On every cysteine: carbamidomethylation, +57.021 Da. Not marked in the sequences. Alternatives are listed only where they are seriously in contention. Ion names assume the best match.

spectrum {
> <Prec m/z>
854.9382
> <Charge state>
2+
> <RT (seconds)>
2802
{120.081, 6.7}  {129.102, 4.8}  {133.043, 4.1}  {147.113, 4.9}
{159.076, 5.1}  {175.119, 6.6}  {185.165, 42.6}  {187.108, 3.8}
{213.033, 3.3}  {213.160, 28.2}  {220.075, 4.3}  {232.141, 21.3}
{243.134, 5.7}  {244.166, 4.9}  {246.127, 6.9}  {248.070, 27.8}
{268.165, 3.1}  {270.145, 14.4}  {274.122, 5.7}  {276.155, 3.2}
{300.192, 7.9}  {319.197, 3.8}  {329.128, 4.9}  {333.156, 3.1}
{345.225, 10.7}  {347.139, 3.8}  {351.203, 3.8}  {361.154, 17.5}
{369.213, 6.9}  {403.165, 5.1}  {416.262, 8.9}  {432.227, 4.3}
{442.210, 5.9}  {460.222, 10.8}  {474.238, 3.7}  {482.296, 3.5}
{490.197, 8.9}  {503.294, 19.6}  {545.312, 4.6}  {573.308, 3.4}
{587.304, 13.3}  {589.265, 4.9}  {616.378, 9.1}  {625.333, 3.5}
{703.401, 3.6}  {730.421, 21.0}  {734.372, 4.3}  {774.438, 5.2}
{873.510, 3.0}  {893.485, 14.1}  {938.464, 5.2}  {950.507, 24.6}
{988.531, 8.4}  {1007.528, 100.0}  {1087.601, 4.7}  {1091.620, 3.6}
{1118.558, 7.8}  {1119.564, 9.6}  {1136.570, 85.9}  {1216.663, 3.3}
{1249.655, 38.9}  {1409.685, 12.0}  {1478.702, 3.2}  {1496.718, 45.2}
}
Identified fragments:
1007.528	y10
1136.570	y11
1496.718	y14
185.165	a2
1249.655	y12
213.160	b2
248.070	int. SC
950.507	y9
232.141	y2
730.421	y7
503.294	y5
361.154	int. SCL
893.485	y8
1409.685	y13
460.222	b4
345.225	y3
1119.564	y11-H2O+i
616.378	y6
416.262	y4
490.197	int. SCLE
300.192	b3
1118.558	y11-H2O
246.127	int. CL-CO
175.119	y1
442.210	b4-H2O
274.122	int. CL
243.134	int. LE
403.165	int. CLE
159.076	int. SA
329.128	int. VSC-H2O
545.312	a5
220.075	int. SC-CO
432.227	a4
133.043	imm. C(cam)
187.108	int. VS
347.139	int. VSC
625.333	y12^2
573.308	b5
1478.702	y14-H2O
Peptide: IVSCLEGGYNLSALGR, probability 0.99
Mods: only the fixed ones
Molecular formula: C73H121N21O24S
Precursor mass error: +0.3 ppm
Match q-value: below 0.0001
Protein: Deacetylase, histone deacetylase family (H16_A0809, Q0KDG5)
Location: 280-295
Measured neutral mass: 1707.862 Da
Order not fixed by the main ion series: I1-V2

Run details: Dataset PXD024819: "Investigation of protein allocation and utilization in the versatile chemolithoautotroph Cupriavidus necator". The sample is from Cupriavidus necator H16. The sample: strain: H16 (DSM 428); genome: GCA_000009285.2; material: whole cells; setting: chemostat steady state; medium: minimal medium, ammonium limitation (fructose carbon source); dilution rate: 0.25 per hour. Digestion protease: trypsin. Instrument = Q Exactive HF; fragmentation = HCD.